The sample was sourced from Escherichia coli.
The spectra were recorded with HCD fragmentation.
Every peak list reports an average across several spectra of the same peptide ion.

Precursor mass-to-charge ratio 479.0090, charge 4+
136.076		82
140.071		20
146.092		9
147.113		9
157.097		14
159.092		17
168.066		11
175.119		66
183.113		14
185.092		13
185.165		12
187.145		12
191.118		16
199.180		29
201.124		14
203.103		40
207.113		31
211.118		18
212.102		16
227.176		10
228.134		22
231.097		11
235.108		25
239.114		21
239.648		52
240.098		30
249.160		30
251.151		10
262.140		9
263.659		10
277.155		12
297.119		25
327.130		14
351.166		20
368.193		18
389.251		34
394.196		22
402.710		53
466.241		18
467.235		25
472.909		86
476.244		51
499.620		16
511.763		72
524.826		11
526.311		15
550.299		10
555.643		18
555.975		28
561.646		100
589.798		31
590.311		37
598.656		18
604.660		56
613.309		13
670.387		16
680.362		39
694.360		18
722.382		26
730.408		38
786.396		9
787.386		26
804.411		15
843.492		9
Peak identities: y1 +R = 175.119 | y3 +TL = 389.251 | y4 +H = 526.311 | y4^2+ = 263.659 | y9^2+ = 524.826 | y12^3+ +YRE = 499.620 | y13^3+ +W = 561.646 | y14^3+ +E = 604.660 | b2 +TE = 231.097 | b11^2+ = 694.360 | b13-H2O^2+ = 804.411 | a2 = 203.103 | immonium Y = 136.076 | immonium W = 159.092
Ranked matches:
1) TEWYREGRVPLHTLR (prob. 0.99)
Calculated monoisotopic mass: 1912.0068 Da
Share of listed intensity explained: 29%
Backbone bonds with an ion: 7 of 14
Species: Escherichia coli
Residues whose order the peaks leave open: Y4-E6, G7-L11, T13-L14